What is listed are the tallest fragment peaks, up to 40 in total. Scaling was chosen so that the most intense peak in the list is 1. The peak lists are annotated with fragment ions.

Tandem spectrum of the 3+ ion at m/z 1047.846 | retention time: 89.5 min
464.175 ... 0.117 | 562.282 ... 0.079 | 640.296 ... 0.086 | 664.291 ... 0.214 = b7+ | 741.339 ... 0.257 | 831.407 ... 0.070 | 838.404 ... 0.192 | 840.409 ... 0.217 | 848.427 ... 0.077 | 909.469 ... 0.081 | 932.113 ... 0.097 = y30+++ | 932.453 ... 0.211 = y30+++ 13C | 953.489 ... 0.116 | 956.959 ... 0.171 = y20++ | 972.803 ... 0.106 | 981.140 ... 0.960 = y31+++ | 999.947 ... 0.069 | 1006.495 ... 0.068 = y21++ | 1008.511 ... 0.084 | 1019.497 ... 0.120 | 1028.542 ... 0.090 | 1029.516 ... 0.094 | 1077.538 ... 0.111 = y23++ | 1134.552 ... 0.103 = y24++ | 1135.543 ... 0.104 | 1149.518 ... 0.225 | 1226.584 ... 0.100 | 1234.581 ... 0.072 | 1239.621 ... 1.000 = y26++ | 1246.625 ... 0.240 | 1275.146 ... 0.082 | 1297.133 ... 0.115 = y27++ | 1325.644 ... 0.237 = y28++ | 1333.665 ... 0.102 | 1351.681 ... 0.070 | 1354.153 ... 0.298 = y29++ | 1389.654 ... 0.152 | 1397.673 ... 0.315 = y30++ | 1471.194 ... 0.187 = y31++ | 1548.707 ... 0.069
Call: TVFSGGN[Deamidated]PLNAAVGAGVLTLGDSHGGAIEQ[Deamidated]CAR [0.90]
Elemental formula: C133H213N39O47S
Calculated mass: 3140.5197 Da
Bonds covered: 10 of 32
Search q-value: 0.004
Stretches of unproven order: T1-V2, P8-L9, G14-R33

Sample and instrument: Proteins were subjected to digestion with trypsin. Fragmentation: CID; instrument: LTQ Orbitrap Velos.